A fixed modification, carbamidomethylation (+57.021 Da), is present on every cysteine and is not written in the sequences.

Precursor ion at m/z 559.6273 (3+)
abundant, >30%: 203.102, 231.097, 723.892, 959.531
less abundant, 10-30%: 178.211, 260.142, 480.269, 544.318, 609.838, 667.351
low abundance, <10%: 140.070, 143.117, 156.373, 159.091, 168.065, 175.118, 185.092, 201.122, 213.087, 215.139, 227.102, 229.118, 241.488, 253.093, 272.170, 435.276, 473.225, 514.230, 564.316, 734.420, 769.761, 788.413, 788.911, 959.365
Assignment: TELDMKPQGLELFR - confident
Modified residues: none | Chemical formula: C74H121N19O23S | Precursor error: -0.2 ppm | Bond coverage: 10 of 13 | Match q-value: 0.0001
Assignments: 175.12 (y(1) +R), 435.28 (y(3) +LF), 564.32 (y(4) +E), 734.42 (y(6) +GL), 959.53 (y(8) +PQ), 480.27 (y(8)^2), 544.32 (y(9)^2 +K), 609.84 (y(10)^2 +M), 667.35 (y(11)^2 +D), 723.89 (y(12)^2 +L), 788.41 (y(13)^2 +E), 231.10 (b(2) +TE), 213.09 (b(2)-H2O), 203.10 (a(2)), 201.12 (int(LD-CO)), 229.12 (int(LD)), 260.14 (int(MK)), 788.91 (y(13)^2 iso1)

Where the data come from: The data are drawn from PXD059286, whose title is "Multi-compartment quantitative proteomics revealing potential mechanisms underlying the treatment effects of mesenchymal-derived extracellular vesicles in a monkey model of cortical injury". Origin (species): Macaca mulatta. Sample conditions: material: depleted plasma; health: cortical injury of primary motor cortex; time: 14 days after injury (before second infusion). The enzyme used for digestion was trypsin. Precursors were fragmented using HCD; instrument: Orbitrap Fusion Lumos.